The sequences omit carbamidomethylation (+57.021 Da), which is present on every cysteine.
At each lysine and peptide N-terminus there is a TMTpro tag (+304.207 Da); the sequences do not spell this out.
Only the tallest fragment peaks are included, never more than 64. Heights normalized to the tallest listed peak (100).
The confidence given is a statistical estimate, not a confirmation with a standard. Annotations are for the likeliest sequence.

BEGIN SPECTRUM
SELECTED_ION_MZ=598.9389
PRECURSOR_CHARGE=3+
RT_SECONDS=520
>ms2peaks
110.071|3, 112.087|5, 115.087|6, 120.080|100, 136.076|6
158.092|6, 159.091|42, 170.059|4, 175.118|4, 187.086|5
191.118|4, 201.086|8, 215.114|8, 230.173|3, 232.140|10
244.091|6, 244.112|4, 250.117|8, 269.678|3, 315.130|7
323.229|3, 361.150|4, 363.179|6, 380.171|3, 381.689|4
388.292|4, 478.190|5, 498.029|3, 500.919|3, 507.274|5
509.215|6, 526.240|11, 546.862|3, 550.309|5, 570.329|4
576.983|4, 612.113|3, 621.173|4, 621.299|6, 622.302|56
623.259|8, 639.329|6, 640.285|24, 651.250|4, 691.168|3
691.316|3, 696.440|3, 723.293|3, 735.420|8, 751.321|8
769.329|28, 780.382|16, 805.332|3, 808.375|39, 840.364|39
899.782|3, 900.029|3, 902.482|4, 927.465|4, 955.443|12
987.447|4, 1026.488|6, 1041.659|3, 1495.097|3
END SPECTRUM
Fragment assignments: 112.087 [imm R-NH3] | 120.080 [imm F] | 136.076 [imm Y] | 158.092 [y1-NH3] | 159.091 [imm W] | 175.118 [y1] | 201.086 [internal AE] | 215.114 [y2-NH3] | 232.140 [y2] | 244.091 [internal EN] | 315.130 [internal AEN] | 363.179 [y3] | 478.190 [internal AENY] | 507.274 [b2] | 509.215 [y4-NH3] | 526.240 [y4] | 622.302 [b3] | 623.259 [y5-NH3] | 640.285 [y5] | 751.321 [y6-H2O] | 769.329 [y6] | 780.382 [a4] | 808.375 [b4] | 840.364 [y7] | 955.443 [b5] | 987.447 [y8] | 1026.488 [b6]
Rank 1: DSDWFAENYMGR
Probability: 0.99
Competing matches: none found
PTMs: only the fixed ones
Monoisotopic mass: 1793.8004 Da
Error: -3.1 ppm
Share of listed intensity explained: 77%
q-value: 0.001
Protein match: Trifunctional enzyme subunit beta, mitochondrial (HADHB, P55084)
Measured neutral mass: 1793.795 Da
Peptide ends: one end was not made by the enzyme

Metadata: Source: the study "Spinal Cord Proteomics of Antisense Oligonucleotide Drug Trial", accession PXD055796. The sample material stems from Homo sapiens. Experimental condition: run type: fraction series; material: spinal cord tissue; extract: high-pH reversed-phase peptide fraction; fraction: 58. The enzyme used for digestion was trypsin. Data were collected with HCD fragmentation on Orbitrap Astral.